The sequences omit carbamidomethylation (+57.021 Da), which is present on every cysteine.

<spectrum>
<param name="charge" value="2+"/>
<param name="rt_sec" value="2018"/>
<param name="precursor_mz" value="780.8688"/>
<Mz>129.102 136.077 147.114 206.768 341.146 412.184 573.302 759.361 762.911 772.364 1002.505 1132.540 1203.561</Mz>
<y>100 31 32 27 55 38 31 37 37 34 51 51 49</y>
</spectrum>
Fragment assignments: 147.114 [y1], 573.302 [y6], 759.361 [y8], 1132.540 [y11], 1203.561 [y12], 129.102 [y1-H2O], 341.146 [b4-NH3], 412.184 [b5-NH3], 772.364 [prec-NH3++]
Suggested sequence: QGTAAMELDAGPQSGK [high, 90%]
Formula: C63H105N19O25S
Error: -1.2 ppm
Backbone bonds with an ion: 5 of 15
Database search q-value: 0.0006
Taxon: Paracoccus denitrificans
Precursor neutral mass: 1559.723 Da

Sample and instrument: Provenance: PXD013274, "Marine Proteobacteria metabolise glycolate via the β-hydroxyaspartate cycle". The material is from Paracoccus denitrificans PD1222. Experimental condition: strain: PD1222; material: cells; time: mid-exponential phase; extract: SDS lysate, tryptic peptides (SP3). Protease for the digest: trypsin. The data come from Q Exactive.